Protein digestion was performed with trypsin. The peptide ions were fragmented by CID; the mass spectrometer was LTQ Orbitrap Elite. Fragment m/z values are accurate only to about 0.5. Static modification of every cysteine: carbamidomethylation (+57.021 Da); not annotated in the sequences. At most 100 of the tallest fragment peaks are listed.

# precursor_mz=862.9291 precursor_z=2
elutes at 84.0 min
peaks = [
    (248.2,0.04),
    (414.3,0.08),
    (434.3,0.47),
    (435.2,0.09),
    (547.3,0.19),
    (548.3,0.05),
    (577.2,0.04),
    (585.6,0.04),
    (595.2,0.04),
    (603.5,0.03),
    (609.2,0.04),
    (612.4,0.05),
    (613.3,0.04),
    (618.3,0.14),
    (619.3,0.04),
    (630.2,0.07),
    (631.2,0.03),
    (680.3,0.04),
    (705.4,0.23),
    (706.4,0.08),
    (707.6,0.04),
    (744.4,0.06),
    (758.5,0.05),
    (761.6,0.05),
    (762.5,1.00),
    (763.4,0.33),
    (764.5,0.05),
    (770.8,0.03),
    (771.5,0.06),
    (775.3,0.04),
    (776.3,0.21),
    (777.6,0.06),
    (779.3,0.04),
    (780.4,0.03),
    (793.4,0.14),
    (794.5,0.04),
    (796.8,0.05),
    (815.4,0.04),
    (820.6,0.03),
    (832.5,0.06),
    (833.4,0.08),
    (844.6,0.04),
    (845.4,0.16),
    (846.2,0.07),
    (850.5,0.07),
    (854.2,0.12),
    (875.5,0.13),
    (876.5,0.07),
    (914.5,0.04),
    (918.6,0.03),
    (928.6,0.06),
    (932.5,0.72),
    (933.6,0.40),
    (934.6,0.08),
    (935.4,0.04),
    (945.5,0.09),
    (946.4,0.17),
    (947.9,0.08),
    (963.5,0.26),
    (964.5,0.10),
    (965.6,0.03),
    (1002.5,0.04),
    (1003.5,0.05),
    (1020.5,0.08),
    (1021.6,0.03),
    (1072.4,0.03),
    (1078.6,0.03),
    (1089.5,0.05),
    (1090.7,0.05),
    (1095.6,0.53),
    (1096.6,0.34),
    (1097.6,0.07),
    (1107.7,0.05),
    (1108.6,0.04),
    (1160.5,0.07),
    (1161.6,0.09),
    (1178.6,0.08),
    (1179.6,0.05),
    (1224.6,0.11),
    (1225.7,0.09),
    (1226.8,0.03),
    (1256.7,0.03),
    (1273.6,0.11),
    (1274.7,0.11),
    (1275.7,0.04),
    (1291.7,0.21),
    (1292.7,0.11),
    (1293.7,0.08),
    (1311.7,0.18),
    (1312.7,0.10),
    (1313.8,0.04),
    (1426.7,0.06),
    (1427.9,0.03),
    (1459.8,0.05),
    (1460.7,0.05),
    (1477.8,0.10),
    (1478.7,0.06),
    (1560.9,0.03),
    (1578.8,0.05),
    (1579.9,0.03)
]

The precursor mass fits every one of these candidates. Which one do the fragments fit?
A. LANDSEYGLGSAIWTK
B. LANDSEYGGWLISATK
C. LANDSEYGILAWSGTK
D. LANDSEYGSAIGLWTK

Which one? A, LANDSEYGLGSAIWTK.

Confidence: very strong
Peaks accounted for: y2 248.2, y3 434.3, y4 547.3, y5 618.3, y6 705.4, y7 762.5, y8 875.5, y9 932.5, y10 1095.6, y11 1224.6, y12 1311.7, y13 1426.7, b4 414.3, b6 630.2, b7 793.4, b8 850.5, b9 963.5, b10 1020.5, b12 1178.6, b13 1291.7, b14 1477.8, b15 1578.8, y7-H2O 744.4, y9-H2O 914.5, y10-NH3 1078.6, b6-H2O 612.4, b7-H2O 775.3, b7-NH3 776.3, b8-NH3 833.4, b9-H2O 945.5, b9-NH3 946.4, b10-H2O 1002.5, b10-NH3 1003.5, b11-H2O 1089.5, b12-H2O 1160.5, b12-NH3 1161.6, b13-H2O 1273.6, b14-H2O 1459.8, b14-NH3 1460.7, prec-H2O++ 854.2, y3 isotope 435.2, y5 isotope 619.3, b6 isotope 631.2, y6 isotope 706.4, y7 isotope 763.4, b7 isotope 794.5, y8 isotope 876.5, y9 isotope 933.6, b9 isotope 964.5, b10 isotope 1021.6, y10 isotope 1096.6, b12 isotope 1179.6, y11 isotope 1225.7, b13-H2O isotope 1274.7, b13 isotope 1292.7, y12 isotope 1312.7, b14 isotope 1478.7, b15 isotope 1579.9